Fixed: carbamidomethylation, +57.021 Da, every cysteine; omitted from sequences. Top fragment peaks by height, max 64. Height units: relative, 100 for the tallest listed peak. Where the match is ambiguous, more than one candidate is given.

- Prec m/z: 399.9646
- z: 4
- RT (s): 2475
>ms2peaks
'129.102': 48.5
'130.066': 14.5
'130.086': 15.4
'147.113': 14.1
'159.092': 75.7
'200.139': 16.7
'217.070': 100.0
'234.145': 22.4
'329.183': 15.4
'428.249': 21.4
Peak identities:
y(1)-H2O+: 129.102
y(1)-NH3+: 130.086
y(1)+: 147.113
immonium W: 159.092
b(2)+: 200.139
y(2)+: 234.145
b(3)+: 329.183
b(4)+: 428.249
Match: AKEVVWAIHEAESK [good, 90%]
Mods: none; Elemental formula: C72H113N19O22; Calculated mass: 1595.8308 Da; Precursor error: -0.9 ppm; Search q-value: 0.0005; Species: Streptococcus mutans; Residues the ladder does not order: A1-K2, V5-E12

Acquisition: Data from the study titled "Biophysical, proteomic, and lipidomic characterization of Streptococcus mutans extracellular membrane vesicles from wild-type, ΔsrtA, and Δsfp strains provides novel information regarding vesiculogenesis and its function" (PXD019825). Biological source: Streptococcus mutans serotype C. Recorded for this sample: material: cytoplasmic membrane; medium: Terleckyj defined medium; genotype: sfp deletion. Digestion: trypsin. Note that the instrument was Q Exactive HF.